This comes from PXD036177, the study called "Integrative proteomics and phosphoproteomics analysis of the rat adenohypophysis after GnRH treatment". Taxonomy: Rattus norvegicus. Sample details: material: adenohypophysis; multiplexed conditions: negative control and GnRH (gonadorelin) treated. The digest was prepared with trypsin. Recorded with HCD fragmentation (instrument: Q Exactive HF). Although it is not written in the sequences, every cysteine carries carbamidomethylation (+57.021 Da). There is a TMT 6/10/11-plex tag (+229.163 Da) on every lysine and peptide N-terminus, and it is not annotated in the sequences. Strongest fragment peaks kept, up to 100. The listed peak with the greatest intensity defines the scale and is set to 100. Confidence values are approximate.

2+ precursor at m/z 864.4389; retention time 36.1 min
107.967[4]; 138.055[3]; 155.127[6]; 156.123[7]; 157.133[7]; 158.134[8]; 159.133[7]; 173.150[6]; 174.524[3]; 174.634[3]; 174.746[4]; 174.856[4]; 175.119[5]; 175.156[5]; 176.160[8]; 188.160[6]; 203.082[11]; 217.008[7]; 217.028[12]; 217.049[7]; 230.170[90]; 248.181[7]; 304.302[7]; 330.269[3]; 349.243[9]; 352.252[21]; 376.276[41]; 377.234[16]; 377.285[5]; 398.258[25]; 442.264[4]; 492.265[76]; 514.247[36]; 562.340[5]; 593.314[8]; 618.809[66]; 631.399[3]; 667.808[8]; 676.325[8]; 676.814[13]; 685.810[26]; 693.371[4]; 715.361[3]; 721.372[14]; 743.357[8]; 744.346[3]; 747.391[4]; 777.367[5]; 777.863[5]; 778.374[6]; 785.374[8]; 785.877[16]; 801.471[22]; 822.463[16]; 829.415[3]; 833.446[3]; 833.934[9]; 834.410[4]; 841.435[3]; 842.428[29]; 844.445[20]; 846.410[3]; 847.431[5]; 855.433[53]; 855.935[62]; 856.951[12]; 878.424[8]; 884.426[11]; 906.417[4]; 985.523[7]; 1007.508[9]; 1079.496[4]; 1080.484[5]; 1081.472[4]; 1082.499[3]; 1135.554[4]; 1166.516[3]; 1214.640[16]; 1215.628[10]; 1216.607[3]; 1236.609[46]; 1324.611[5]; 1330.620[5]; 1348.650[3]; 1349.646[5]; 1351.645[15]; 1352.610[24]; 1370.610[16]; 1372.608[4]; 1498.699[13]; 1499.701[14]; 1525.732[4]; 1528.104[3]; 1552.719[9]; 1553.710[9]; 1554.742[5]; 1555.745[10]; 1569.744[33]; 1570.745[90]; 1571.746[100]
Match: no reliable match